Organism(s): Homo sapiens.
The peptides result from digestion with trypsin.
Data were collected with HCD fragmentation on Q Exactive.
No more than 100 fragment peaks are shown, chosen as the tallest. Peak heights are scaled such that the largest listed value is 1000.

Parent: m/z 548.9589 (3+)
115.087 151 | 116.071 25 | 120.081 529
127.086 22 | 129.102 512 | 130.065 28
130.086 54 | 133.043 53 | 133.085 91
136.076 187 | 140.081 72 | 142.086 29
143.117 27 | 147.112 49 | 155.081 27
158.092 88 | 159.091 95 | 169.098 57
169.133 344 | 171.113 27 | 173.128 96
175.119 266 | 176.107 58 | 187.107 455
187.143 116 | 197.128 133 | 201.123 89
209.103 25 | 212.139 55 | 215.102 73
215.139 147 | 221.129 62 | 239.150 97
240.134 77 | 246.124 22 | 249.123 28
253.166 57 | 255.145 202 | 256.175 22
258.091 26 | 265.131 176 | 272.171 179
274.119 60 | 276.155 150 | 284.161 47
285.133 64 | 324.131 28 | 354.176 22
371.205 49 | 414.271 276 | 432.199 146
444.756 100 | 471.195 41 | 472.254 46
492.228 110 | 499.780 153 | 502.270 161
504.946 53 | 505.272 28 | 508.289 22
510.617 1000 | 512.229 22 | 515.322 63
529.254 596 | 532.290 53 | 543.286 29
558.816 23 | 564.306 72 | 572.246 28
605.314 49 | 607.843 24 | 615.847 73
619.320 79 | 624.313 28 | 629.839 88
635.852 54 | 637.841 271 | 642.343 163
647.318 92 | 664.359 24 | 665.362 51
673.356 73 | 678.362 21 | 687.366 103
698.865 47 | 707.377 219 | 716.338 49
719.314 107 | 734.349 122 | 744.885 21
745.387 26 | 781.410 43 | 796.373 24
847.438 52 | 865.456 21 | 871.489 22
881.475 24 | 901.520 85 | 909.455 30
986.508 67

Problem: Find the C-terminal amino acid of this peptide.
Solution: Arginine, symbol R.

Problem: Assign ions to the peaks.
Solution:
175.119: y1 +R
272.171: y2 +P
432.199: y4 +GC
529.254: y5 +P
265.131: y5++
642.343: y6 +L
499.780: y9++ +SIR
564.306: y10++ +E
637.841: y11++ +F
510.617: y13+++ +VR
215.102: b2 +DV
371.205: b3 +R
647.318: b5 +FE
734.349: b6 +S
847.438: b7 +I
502.270: b8++ +R
558.816: b9++ +L
635.852: b11++ +PG
687.366: b12++ +C
158.092: y1-NH3
255.145: y2-NH3
512.229: y5-NH3
781.410: y7-NH3
707.377: y12-NH3++
354.176: b3-NH3
716.338: b6-H2O
986.508: b8-NH3
187.107: a2
619.320: a5
543.286: parent-NH3+++
127.086: int(PG-CO)
155.081: int(PG)
173.128: int(SI-CO)
201.123: int(SI)
258.091: int(PGC)
532.290: int(VRFE)
120.081: immonium F

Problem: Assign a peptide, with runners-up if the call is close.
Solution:
  DVRFESIRLPGCPR | very high